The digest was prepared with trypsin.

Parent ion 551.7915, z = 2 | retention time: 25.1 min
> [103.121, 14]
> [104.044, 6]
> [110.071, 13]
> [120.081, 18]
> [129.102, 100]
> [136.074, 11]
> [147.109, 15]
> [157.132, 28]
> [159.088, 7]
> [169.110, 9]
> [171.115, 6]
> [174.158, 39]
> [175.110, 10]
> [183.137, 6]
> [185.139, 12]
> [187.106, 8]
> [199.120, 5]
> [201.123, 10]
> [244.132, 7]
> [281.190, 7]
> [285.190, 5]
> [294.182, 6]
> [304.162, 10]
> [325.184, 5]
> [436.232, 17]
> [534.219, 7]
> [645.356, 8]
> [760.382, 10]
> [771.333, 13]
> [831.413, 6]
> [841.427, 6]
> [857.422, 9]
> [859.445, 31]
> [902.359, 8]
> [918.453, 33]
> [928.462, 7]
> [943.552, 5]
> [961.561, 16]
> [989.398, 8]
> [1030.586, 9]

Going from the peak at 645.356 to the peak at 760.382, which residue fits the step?
A residue mass of 115.027, that of aspartate (D), matches the observed gap of 115.026.

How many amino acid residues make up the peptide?
It has 10 residues.

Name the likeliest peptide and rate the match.
AISADLIDER
Certainty: secure

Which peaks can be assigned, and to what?
mz,ion
304.16,y2
645.36,y5
760.38,y6
831.41,y7
918.45,y8
928.46,b9
325.18,b4-H2O
157.13,a2